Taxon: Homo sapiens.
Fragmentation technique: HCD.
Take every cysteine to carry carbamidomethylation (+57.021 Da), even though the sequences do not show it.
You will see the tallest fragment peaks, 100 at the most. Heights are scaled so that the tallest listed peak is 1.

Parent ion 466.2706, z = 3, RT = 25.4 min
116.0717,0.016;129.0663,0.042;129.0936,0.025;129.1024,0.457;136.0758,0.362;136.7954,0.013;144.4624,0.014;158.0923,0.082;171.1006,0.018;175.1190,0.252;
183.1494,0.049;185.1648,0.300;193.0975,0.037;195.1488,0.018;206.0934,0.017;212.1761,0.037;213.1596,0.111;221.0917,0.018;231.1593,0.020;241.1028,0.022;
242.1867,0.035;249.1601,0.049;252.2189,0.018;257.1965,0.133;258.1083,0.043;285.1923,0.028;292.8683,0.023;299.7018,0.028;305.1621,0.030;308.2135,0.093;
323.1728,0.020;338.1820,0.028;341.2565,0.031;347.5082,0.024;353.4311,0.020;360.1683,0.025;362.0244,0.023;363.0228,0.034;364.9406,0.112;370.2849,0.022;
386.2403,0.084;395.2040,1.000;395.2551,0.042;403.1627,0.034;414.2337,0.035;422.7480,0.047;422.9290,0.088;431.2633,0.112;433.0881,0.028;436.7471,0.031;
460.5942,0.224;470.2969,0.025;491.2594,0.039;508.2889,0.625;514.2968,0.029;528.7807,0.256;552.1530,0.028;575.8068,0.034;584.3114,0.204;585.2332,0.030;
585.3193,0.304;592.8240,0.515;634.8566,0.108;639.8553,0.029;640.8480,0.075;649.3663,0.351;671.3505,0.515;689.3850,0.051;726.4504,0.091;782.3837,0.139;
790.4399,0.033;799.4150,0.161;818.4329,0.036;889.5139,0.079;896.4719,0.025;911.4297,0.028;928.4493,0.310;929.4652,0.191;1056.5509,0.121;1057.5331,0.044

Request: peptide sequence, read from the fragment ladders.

The precursor sits at m/z 466.2706 with charge 3+, so the neutral mass is 1395.790 Da.

y series (read from the C-terminus; start 19.018, water plus a proton):
y1 175.1190: +156.1012 = R
y2 338.1820: +163.0630 = Y
y3 395.2040: +57.0220 = G
y4 508.2889: +113.0849 = L/I
y5 671.3505: +163.0616 = Y
y6 799.4150: +128.0645 = Q
y7 928.4493: +129.0343 = E
y8 1056.5509: +128.1016 = K
The gap from the last y ion to the whole peptide (MH+) is 340.25, which corresponds to an open gap

b series read N-terminus first; origin at a proton (1.007):
b 341.2565: +340.2492 = an open gap
b 726.4504: +385.1939 = an open gap
b 889.5139: +163.0635 = Y

Partial sequence: [340.2492]KEQYLGYR. Any L could be I.

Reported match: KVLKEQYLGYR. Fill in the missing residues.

Gap 340.2492 -> KVL (340.247)
The peptide's calculated mass is 1395.787 Da.

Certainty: 0.99
Fragment matches: 395.2040 (y3) | 508.2889 (y4) | 671.3505 (y5) | 136.0758 (imm. Y) | 928.4493 (y7) | 585.3193 (y9++) | 185.1648 (int(VL-CO)) | 528.7807 (y8++) | 175.1190 (y1) | 460.5942 (parent-NH3+++) | 799.4150 (y6) | 782.3837 (y6-NH3) | 1056.5509 (y8) | 213.1596 (int(VL)) | 634.8566 (y10++) | 726.4504 (b6) | 158.0923 (y1-NH3) | 889.5139 (b7) | 258.1083 (int(EQ)) | 491.2594 (y4-NH3) | 193.0975 (int(GY-CO)) | 242.1867 (int(LK)) | 436.7471 (b7-NH3++) | 341.2565 (b3) | 299.7018 (b5++) | 911.4297 (y7-NH3) | 338.1820 (y2) | 470.2969 (int(VLKE)) | 221.0917 (int(GY))